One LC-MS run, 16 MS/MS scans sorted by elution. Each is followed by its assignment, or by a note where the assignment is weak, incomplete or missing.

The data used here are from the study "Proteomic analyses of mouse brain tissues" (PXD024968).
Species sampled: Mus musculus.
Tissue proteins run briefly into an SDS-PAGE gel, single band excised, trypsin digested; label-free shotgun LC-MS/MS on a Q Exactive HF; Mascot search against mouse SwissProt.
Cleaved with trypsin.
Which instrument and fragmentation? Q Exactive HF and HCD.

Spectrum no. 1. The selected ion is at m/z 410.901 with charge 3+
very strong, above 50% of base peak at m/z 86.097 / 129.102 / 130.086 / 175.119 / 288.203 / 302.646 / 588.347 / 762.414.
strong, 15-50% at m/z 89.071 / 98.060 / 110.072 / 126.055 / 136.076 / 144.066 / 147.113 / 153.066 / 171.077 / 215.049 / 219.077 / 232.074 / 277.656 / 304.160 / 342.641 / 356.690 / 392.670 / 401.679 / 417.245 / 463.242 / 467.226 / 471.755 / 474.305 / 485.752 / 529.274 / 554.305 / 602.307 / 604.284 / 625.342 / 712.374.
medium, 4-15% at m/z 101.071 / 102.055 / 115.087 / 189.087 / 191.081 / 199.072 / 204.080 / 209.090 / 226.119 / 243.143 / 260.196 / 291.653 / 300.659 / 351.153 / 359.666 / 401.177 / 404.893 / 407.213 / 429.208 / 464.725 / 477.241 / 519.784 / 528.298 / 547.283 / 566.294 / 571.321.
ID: DREKAQELLK selected as M+1
Estimated probability: 0.99
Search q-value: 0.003
Explained peaks:
- 147.113: y1
- 260.196: y2
- 401.177: b3
- 529.274: b4
- 300.659: b5++
- 429.208: b7++
- 485.752: b8++
- 129.102: y1-H2O
- 130.086: y1-NH3
- 291.653: b5-H2O++
- 477.241: b8-NH3++
- 404.893: precursor-NH3+++
- 86.097: imm L/I
- 101.071: imm Q
- 102.055: imm E

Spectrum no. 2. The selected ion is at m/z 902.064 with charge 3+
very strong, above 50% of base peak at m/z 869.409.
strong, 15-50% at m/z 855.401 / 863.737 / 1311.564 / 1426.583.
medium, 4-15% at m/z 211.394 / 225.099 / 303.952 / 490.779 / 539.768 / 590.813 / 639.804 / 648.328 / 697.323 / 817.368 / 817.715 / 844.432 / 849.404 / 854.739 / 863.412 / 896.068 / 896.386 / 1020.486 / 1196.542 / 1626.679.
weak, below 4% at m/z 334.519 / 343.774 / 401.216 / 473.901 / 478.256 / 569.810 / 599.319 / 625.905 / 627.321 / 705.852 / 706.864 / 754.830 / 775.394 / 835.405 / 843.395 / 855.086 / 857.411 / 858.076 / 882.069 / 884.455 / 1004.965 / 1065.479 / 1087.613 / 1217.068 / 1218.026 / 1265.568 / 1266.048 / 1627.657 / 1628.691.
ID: SHPRPAEEYEDDAERRS[+79.9663]PTPER
Estimated probability: 0.80
Explained peaks:
- 401.216: y3
- 599.319: y5
- 539.768: y8++
- 639.804: y10++
- 697.323: y11++
- 754.830: y12++
- 225.099: b2
- 478.256: b4
- 775.394: b7
- 1196.542: b10
- 1311.564: b11
- 1426.583: b12
- 1626.679: b14
- 490.779: y8-H3PO4++
- 590.813: y10-H3PO4++
- 648.328: y11-H3PO4++
- 705.852: y12-H3PO4++
- 869.409: precursor-H3PO4+++
- 896.068: precursor-H2O+++
- 896.386: precursor-NH3+++

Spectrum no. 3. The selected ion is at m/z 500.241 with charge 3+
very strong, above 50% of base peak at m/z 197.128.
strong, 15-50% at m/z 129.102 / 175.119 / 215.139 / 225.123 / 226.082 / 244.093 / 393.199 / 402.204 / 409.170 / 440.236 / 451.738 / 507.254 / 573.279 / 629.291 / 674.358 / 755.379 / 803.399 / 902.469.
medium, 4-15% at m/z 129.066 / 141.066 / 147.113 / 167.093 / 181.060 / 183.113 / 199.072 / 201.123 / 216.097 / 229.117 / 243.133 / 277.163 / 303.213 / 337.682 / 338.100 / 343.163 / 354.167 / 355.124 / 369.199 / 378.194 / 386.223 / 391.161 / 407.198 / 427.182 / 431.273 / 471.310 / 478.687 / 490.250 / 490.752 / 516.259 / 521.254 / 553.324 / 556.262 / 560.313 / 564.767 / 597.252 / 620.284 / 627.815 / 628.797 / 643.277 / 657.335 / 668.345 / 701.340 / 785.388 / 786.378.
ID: ELE[-18.0106]NEVENEQKR
Estimated probability: 0.80
Runners-up: ELENE[-18.0106]VENEQKR (prob. 0.05)
Positional isomers that this scan does not fully resolve.
Explained peaks (best match):
- 175.119: y1
- 303.213: y2
- 431.273: y3
- 560.313: y4
- 674.358: y5
- 337.682: y5++
- 803.399: y6
- 402.204: y6++
- 902.469: y7
- 451.738: y7++
- 516.259: y8++
- 573.279: y9++
- 628.797: y10++
- 243.133: b2
- 354.167: b3
- 597.252: b5
- 657.335: y5-NH3
- 785.388: y6-H2O
- 786.378: y6-NH3
- 393.199: y6-H2O++
- 507.254: y8-H2O++
- 564.767: y9-NH3++
- 620.284: y10-NH3++
- 225.123: b2-H2O
- 215.139: a2
- 201.123: internal-EV-CO
- 216.097: internal-NE-CO
- 226.082: internal-E[-18.0106]N
- 229.117: internal-EV
- 244.093: internal-NE
- 343.163: internal-NEV
- 355.124: internal-E[-18.0106]NE

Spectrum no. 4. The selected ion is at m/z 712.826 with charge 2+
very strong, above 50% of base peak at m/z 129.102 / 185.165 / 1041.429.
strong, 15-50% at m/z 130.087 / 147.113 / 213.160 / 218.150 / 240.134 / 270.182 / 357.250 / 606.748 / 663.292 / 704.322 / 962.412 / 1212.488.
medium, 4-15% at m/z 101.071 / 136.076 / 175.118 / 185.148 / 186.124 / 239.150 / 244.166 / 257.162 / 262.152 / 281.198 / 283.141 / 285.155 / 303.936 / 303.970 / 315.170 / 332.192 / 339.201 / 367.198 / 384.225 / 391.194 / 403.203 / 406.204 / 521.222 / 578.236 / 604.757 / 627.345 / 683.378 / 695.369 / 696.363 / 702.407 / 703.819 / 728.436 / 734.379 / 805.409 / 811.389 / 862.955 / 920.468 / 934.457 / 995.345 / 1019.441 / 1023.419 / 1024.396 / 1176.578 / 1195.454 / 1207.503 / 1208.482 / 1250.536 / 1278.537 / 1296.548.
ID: VLGNPSNEEMNAK with a sodium ion in place of a proton (+21.982 Da) (unlocalised)
Estimated probability: 0.90
Explained peaks:
- 147.113: y1
- 218.150: y2
- 332.192: y3
- 1041.429: y9
- 521.222: y9++
- 578.236: y10++
- 1212.488: y11
- 606.748: y11++
- 663.292: y12++
- 213.160: b2
- 270.182: b3
- 384.225: b4
- 811.389: b8
- 962.412: b9
- 1207.503: b11
- 1278.537: b12
- 129.102: y1-H2O
- 130.087: y1-NH3
- 315.170: y3-NH3
- 1023.419: y9-H2O
- 1024.396: y9-NH3
- 1195.454: y11-NH3
- 367.198: b4-NH3
- 185.165: a2
- 1250.536: a12
- 703.819: precursor-H2O++
- 704.322: precursor-NH3++
- 285.155: internal-LGN

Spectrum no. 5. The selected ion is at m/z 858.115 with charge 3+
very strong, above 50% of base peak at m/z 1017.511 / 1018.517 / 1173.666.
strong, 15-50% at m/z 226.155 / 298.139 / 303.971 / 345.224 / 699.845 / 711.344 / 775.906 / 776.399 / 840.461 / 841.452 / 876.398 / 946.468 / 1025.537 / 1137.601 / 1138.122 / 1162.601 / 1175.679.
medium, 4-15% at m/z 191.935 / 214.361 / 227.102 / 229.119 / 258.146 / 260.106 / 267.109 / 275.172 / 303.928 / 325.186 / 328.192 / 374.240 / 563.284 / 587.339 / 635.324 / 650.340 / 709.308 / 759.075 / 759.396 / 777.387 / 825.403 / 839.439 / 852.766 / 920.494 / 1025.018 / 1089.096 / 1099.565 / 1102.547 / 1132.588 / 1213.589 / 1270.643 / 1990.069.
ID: APEPKPEFHVHEPGKLQFEVQK selected as M+1
Estimated probability: 0.90
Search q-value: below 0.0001
Explained peaks:
- 275.172: y2
- 374.240: y3
- 650.340: y5
- 1173.666: y10
- 587.339: y10++
- 1025.018: y17++
- 1089.096: y18++
- 1137.601: y19++
- 298.139: b3
- 1132.588: b10
- 635.324: b11++
- 699.845: b12++
- 1099.565: b19++
- 258.146: y2-NH3

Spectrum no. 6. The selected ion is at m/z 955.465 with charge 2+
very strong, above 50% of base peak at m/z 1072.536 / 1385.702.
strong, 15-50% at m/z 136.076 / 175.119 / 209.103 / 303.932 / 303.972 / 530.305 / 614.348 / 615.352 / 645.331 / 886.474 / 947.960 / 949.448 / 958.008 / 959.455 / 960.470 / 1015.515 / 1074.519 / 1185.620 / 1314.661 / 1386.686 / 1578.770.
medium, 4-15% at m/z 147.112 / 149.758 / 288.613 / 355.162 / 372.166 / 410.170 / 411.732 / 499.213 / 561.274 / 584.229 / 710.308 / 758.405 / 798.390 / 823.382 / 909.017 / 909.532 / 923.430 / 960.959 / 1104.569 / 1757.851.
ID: HADTVAELGEQIDNLQR selected as M+1
Estimated probability: 0.90
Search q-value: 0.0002
Explained peaks:
- 175.119: y1
- 530.305: y4
- 645.331: y5
- 886.474: y7
- 1015.515: y8
- 1072.536: y9
- 1185.620: y10
- 1314.661: y11
- 1385.702: y12
- 209.103: b2

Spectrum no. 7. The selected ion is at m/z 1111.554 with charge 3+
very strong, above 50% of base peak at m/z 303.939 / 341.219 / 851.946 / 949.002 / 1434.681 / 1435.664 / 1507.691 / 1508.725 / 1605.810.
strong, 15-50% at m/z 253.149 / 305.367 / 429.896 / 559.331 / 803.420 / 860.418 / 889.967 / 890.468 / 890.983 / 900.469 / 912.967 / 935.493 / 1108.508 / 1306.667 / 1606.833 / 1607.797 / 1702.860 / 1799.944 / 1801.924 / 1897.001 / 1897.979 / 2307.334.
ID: YAEETLSAKDPTQ[+0.9840]PPPPPLQHYLEQPVER selected as M+1
Estimated probability: 0.40
Runners-up: YAEETLSAKDPTQPPPPPLQHYLEQPVER selected as M+2 (prob. 0.20)
A deamidated peptide is hard to tell from a heavier isotope of the unmodified one.
Explained peaks (best match):
- 1605.810: y13
- 803.420: y13++
- 1702.860: y14
- 851.946: y14++
- 1799.944: y15
- 900.469: y15++
- 1897.001: y16
- 949.002: y16++
- 1108.508: b10
- 1435.664: b13

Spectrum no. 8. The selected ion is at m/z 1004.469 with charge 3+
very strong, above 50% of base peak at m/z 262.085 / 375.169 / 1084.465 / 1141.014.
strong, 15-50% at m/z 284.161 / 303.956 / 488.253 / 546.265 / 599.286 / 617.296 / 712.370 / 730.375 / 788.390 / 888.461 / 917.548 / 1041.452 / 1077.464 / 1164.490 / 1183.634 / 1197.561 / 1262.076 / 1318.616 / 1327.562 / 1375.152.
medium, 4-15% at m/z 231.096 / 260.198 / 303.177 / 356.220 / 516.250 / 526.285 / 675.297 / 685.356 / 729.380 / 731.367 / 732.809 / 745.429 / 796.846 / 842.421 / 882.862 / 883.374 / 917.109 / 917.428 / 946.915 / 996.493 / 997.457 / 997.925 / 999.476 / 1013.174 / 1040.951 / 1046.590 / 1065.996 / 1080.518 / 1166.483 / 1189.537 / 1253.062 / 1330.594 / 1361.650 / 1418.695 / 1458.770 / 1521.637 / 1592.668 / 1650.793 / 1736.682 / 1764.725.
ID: TC[+57.0215]ILEILSSTKGDAGHYSC[+57.0215]EIENEAGR selected as M+1
Estimated probability: 0.99
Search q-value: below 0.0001
Explained peaks:
- 303.177: y3
- 546.265: y5
- 675.297: y6
- 788.390: y7
- 917.428: y8
- 1077.464: y9
- 1164.490: y10
- 1327.562: y11
- 732.809: y12++
- 1521.637: y13
- 1592.668: y14
- 796.846: y14++
- 1764.725: y16
- 882.862: y16++
- 946.915: y17++
- 1040.951: y19++
- 1084.465: y20++
- 1141.014: y21++
- 1197.561: y22++
- 1262.076: y23++
- 1318.616: y24++
- 1375.152: y25++
- 917.109: y25+++
- 262.085: b2
- 375.169: b3
- 488.253: b4
- 617.296: b5
- 730.375: b6
- 1418.695: b13
- 842.421: b16++
- 1253.062: y23-H2O++
- 599.286: b5-H2O
- 712.370: b6-H2O
- 356.220: internal-ILE
- 516.250: internal-C[+57.0215]ILE
- 1041.452: y19++ iso1

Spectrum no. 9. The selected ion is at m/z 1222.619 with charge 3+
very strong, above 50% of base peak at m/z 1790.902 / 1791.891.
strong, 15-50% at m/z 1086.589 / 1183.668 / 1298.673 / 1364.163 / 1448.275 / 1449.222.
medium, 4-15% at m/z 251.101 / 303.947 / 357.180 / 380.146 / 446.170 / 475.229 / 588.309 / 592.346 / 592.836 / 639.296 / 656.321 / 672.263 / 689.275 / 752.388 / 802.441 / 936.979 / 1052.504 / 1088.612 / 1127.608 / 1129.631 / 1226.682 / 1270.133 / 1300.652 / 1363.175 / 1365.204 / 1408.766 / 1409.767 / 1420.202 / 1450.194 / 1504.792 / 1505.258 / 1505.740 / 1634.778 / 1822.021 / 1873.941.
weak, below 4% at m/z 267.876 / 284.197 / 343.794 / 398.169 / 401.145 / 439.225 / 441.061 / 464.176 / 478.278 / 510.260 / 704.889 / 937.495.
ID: VLAENEIGIGEPC[+57.0215]ETTEPVKAAEVPAPIRDLSMK selected as M+2
Estimated probability: 0.50
Runners-up: VLAEN[+0.9840]EIGIGEPC[+57.0215]ETTEPVKAAEVPAPIRDLSMK selected as M+1 (prob. 0.10)
A deamidated peptide is hard to tell from a heavier isotope of the unmodified one.
Explained peaks (best match):
- 478.278: y4
- 1127.608: y10
- 1226.682: y11
- 1822.021: y17
- 1270.133: y23++
- 1363.175: y25++
- 1504.792: y28++
- 284.197: b3
- 656.321: b6
- 1408.766: y13-H2O
- 1409.767: y13-NH3
- 704.889: y13-H2O++
- 510.260: b5-NH3
- 639.296: b6-NH3
- 752.388: b7-NH3
- 1449.222: b28-H2O++

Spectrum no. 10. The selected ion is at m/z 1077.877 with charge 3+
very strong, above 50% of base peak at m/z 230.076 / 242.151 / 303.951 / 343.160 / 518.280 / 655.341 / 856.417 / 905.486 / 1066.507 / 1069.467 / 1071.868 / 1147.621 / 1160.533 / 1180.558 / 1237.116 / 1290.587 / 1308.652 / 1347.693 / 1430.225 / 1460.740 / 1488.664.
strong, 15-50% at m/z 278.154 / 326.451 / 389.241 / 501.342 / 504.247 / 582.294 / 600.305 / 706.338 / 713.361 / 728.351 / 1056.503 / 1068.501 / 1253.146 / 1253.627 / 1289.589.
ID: EN[+0.9840]KNLQQEISDLTEQIAEGGKHIHELEK
Estimated probability: 0.70
Runners-up: ENKN[+0.9840]LQQEISDLTEQIAEGGKHIHELEK (prob. 0.15)
Positional isomers that this scan does not fully resolve.
Explained peaks (best match):
- 389.241: y3
- 518.280: y4
- 655.341: y5
- 905.486: y7
- 1147.621: y10
- 1347.693: y12
- 1430.225: y25++
- 600.305: b5
- 728.351: b6
- 856.417: b7
- 582.294: b5-H2O
- 1071.868: precursor-H2O+++

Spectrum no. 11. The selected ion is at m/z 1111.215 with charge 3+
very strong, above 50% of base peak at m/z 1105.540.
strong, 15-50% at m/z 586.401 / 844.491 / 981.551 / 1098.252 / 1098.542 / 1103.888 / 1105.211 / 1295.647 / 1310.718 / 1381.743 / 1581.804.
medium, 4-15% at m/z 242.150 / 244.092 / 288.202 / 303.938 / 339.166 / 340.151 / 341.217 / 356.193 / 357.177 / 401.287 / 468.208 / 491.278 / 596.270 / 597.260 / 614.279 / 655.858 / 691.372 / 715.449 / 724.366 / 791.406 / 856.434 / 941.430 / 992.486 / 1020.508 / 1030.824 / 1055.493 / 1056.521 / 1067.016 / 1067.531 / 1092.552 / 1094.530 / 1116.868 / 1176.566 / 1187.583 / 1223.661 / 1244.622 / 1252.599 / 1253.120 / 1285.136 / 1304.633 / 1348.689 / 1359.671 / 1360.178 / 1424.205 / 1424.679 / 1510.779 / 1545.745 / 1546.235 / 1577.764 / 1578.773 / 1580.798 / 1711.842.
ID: no reliable match

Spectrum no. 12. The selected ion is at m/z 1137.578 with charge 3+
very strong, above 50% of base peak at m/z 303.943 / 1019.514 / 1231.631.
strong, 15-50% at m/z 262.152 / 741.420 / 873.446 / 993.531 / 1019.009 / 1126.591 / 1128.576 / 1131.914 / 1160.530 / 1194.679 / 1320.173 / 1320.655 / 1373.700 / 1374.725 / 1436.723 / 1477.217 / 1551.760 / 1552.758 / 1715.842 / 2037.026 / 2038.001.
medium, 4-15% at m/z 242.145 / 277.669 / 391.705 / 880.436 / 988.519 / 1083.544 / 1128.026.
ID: EVTKNTVSLTWNPPKYDGGSEIINYVLESR selected as M+1
Estimated probability: 0.35
Runners-up: EVTKNTVSLTWN[+0.9840]PPKYDGGSEIINYVLESR (prob. 0.15); EVTKN[+0.9840]TVSLTWNPPKYDGGSEIINYVLESR (prob. 0.10)
A deamidated peptide is hard to tell from a heavier isotope of the unmodified one.
Explained peaks (best match):
- 262.152: y2
- 880.436: y7
- 993.531: y8
- 1436.723: y13
- 1551.760: y14
- 2037.026: y18
- 1019.009: y18++
- 1373.700: b12
- 1019.514: y18++ iso1
- 1552.758: y14 iso1

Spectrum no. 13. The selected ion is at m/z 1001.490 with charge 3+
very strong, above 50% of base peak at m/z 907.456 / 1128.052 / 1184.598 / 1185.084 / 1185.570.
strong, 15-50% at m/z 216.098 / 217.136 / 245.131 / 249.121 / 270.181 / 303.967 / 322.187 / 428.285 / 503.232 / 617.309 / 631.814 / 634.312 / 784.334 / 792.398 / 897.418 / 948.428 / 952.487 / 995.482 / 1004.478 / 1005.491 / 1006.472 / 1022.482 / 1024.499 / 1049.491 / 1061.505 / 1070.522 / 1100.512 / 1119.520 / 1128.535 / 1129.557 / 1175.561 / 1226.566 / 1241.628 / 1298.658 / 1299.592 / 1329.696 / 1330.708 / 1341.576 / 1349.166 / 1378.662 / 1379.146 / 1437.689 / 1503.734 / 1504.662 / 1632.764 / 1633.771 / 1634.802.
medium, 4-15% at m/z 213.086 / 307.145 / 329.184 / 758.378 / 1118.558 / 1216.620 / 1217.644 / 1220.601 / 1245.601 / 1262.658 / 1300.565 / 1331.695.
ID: ASFTNIIDTQ[+0.9840]FEVTGLLEDHRYEFR
Estimated probability: 0.30
Explained peaks:
- 322.187: y2
- 907.456: y6
- 1022.482: y7
- 1634.802: y13
- 1128.535: y18++
- 1185.084: y19++
- 1241.628: y20++
- 1298.658: y21++
- 1349.166: y22++
- 634.312: b6
- 1004.478: y7-H2O
- 1119.520: y18-H2O++
- 503.232: b5-H2O
- 995.482: precursor-H2O+++
- 329.184: internal-TNI

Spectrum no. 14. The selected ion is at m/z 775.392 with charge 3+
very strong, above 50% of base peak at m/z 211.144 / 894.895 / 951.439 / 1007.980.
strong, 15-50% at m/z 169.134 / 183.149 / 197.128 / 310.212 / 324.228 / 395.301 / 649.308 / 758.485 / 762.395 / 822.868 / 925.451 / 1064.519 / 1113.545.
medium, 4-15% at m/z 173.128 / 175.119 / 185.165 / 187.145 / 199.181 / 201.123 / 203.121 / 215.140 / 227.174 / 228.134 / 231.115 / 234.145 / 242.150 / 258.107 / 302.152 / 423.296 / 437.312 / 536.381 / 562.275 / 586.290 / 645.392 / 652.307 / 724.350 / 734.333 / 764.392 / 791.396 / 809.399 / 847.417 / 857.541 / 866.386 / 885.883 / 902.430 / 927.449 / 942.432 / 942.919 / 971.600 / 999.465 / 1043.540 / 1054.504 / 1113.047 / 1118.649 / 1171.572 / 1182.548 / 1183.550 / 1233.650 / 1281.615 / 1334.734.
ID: VPLILGSPEDVQEYLSC[+57.0215]VQR, carrying a sodium ion in place of a proton (+21.982 Da) at an undetermined site
Estimated probability: 0.90
Explained peaks:
- 175.119: y1
- 562.275: y4
- 649.308: y5
- 762.395: y6
- 925.451: y7
- 1054.504: y8
- 1182.548: y9
- 1281.615: y10
- 822.868: y13++
- 866.386: y14++
- 894.895: y15++
- 951.439: y16++
- 1007.980: y17++
- 1064.519: y18++
- 1113.047: y19++
- 197.128: b2
- 310.212: b3
- 423.296: b4
- 536.381: b5
- 1043.540: b10
- 885.883: y15-H2O++
- 942.432: y16-H2O++
- 942.919: y16-NH3++
- 999.465: y17-NH3++
- 169.134: a2
- 395.301: a4
- 173.128: internal-LS-CO
- 183.149: internal-PL-CO
- 199.181: internal-LI-CO
- 201.123: internal-LS
- 211.144: internal-PL
- 227.174: internal-LI
- 228.134: internal-VQ
- 258.107: internal-QE
- 324.228: internal-PLI
- 437.312: internal-PLIL
- 1113.545: y19++ iso1
- 1183.550: y9 iso1

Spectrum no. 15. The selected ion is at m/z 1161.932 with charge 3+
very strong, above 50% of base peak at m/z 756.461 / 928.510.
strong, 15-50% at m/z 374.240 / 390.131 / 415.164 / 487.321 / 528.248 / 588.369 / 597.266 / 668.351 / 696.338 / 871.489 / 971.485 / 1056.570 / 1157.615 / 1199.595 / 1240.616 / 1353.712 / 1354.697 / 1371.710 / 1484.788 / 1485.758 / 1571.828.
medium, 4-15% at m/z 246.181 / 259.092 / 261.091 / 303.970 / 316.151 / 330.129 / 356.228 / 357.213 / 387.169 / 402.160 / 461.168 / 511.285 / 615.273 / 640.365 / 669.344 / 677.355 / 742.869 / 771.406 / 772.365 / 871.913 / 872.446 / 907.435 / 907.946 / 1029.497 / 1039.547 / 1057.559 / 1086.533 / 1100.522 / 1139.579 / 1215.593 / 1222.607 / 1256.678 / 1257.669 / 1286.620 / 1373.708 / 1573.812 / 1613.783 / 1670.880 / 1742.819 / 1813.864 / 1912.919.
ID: C[+39.9949]SALLSVKEPATIMEEAVSIDVTQGDPATLQVK
Estimated probability: 0.70
Explained peaks:
- 246.181: y2
- 374.240: y3
- 487.321: y4
- 588.369: y5
- 756.461: y7
- 871.489: y8
- 928.510: y9
- 1056.570: y10
- 1157.615: y11
- 1256.678: y12
- 1371.710: y13
- 1484.788: y14
- 1571.828: y15
- 1670.880: y16
- 415.164: b4
- 528.248: b5
- 615.273: b6
- 971.485: b9
- 1139.579: b11
- 1240.616: b12
- 1353.712: b13
- 677.355: b13++
- 742.869: b14++
- 1613.783: b15
- 1742.819: b16
- 871.913: b16++
- 1813.864: b17
- 907.435: b17++
- 1912.919: b18
- 356.228: y3-H2O
- 357.213: y3-NH3
- 1039.547: y10-NH3
- 1354.697: y13-NH3
- 1199.595: y23-H2O++
- 597.266: b6-H2O
- 696.338: b7-H2O
- 1222.607: b12-H2O
- 668.351: b13-H2O++
- 387.169: a4
- 259.092: internal-EE
- 261.091: internal-ME
- 316.151: internal-SID
- 330.129: internal-EEA
- 390.131: internal-MEE
- 402.160: internal-TQGD
- 461.168: internal-MEEA
- 511.285: internal-PATLQ

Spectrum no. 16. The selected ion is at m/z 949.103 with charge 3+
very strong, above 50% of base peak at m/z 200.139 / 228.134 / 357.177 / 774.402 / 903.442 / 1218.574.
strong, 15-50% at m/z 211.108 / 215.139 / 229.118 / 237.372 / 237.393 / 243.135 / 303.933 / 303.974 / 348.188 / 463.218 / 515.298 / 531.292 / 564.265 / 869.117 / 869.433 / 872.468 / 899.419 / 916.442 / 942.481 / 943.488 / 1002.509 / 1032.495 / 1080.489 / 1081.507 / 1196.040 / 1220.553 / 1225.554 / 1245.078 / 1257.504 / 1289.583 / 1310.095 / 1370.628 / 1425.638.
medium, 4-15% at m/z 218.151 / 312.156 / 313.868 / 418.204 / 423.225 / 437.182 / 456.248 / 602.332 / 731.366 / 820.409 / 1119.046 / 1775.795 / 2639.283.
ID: NLEVTETFDGEVSLAWEEPLTDGGSK + a sodium ion in place of a proton (+21.982 Da) (site open)
Estimated probability: 0.90
Explained peaks:
- 348.188: y4
- 463.218: y5
- 564.265: y6
- 774.402: y8
- 903.442: y9
- 1032.495: y10
- 1218.574: y11
- 1289.583: y12
- 1080.489: y20++
- 1245.078: y23++
- 228.134: b2
- 357.177: b3
- 456.248: b4
- 1257.504: b11
- 211.108: b2-NH3
- 916.442: b8-H2O
- 1425.638: b13-H2O
- 200.139: a2
- 215.139: internal-LT
- 229.118: internal-EV
- 243.135: internal-LE